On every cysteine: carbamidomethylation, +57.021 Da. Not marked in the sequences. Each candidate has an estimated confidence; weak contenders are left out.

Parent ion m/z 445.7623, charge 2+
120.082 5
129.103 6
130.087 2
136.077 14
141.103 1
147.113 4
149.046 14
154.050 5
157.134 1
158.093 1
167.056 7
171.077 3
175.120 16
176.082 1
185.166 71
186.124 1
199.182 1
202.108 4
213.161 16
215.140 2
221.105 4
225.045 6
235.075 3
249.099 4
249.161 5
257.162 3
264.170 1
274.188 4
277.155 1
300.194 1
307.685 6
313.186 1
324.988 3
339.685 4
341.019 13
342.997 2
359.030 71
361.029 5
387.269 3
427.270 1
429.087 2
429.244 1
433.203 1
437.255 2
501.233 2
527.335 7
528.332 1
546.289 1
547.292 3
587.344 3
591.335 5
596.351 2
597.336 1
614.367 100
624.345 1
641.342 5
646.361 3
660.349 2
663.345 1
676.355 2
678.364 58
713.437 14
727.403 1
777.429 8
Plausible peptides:
1. LVSM(ox)GLVR (prob. 0.99)
Calculated mass: 889.5055 Da; Matched intensity: 59%; Bonds covered: 6 of 7; Stretches of unproven order: M4-G5
Peak annotations: 614.37: y6-CH4SO; 185.17: a2; 678.36: y6; 175.12: y1; 213.16: b2; 713.44: y7-CH4SO; 777.43: y7; 527.34: y5-CH4SO; 307.69: y6-CH4SO 2+; 591.34: y5; 274.19: y2; 339.69: y6 2+; 257.16: y2-NH3; 387.27: y3; 660.35: y6-H2O; 437.26: precursor-NH3 2+; 427.27: y4-NH3; 158.09: y1-NH3; 300.19: b3

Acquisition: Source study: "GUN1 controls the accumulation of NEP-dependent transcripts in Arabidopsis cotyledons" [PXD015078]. Derived from Arabidopsis thaliana. Experimental condition: strain: Col-0; genotype: wild type; material: seedlings (cotyledons); treatment: none (no lincomycin); time: 6 days after sowing; extract: soluble protein fraction. The protease used was trypsin. Source instrument: Q Exactive.